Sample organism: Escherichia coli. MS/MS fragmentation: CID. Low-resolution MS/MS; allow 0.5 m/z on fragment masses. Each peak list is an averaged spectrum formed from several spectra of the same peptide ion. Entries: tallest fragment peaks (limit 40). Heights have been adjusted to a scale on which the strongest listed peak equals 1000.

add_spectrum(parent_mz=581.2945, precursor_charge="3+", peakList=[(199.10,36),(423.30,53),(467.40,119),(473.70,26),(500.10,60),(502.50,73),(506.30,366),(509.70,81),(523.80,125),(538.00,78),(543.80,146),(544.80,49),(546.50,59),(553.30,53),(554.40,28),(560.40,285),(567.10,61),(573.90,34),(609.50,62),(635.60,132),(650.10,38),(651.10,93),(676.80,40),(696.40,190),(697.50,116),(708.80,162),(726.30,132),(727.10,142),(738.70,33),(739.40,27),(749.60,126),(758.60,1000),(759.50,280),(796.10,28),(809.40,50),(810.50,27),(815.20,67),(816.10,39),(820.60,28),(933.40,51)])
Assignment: IIVM[+15.9949]HEGHLSGEFTR
Estimated confidence: 0.99
PTMs: oxidation on M4 | Theoretical neutral mass: 1740.8617 Da | Bonds covered: 10 of 14 | Taxon: Escherichia coli | Order not shown by the fragments: H5-E6, G11-E12, F13-R15
Fragment annotation:
ion	m/z
y3	423.30
y5	609.50
y6	696.40
y7	809.40
y8(2+)	473.70
y9(2+)	502.50
y11(2+)	635.60
y12(2+)	708.80
y13(2+)	758.60
y13(3+)	506.30
y14(2+)	815.20
y14(3+)	543.80
b6	739.40
b8	933.40
b8(2+)	467.40
b9(2+)	523.80
y13-H2O(2+)	749.60
a2	199.10
y7+i	810.50